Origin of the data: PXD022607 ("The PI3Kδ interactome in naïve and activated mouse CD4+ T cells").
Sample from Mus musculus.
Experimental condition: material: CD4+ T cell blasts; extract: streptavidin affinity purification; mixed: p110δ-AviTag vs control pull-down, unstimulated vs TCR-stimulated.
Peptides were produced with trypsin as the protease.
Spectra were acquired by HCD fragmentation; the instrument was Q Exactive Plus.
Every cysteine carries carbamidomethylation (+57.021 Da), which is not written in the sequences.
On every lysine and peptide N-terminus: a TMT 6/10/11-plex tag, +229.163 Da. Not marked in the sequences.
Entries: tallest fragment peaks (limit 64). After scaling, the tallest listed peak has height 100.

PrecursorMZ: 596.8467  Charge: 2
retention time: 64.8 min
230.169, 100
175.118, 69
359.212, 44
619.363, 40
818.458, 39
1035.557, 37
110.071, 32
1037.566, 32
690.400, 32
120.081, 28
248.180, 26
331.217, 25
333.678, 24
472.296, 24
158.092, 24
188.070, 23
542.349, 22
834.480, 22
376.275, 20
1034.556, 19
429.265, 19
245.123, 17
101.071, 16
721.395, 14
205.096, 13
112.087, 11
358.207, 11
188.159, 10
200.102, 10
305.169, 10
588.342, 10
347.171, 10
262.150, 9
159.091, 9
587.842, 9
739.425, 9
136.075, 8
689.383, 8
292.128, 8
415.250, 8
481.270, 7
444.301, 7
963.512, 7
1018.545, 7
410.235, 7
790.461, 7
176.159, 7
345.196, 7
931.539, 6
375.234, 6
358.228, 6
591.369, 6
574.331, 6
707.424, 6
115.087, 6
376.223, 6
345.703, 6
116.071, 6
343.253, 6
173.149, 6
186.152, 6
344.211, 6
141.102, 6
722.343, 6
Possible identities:
#1 EIFAQLSR, 99%
Calculated mass: 1191.6815 Da; Backbone bonds with an ion: 7 of 7; Species: Mus musculus; Order not fixed by the main ion series: none
Fragment annotation:
- 175.118: y1
- 262.150: y2
- 375.234: y3
- 574.331: y5
- 721.395: y6
- 834.480: y7
- 359.212: b1
- 472.296: b2
- 619.363: b3
- 690.400: b4
- 818.458: b5
- 931.539: b6
- 158.092: y1-NH3
- 245.123: y2-NH3
- 358.207: y3-NH3
- 331.217: a1
- 444.301: a2
- 591.369: a3
- 790.461: a5
- 587.842: parent-H2O++
- 200.102: int. AQ
- 347.171: int. FAQ
- 101.071: Imm-Q
- 112.087: Imm-R-NH3
- 120.081: Imm-F
- 230.169: cleaved tag
- 588.342: parent-H2O++ 13C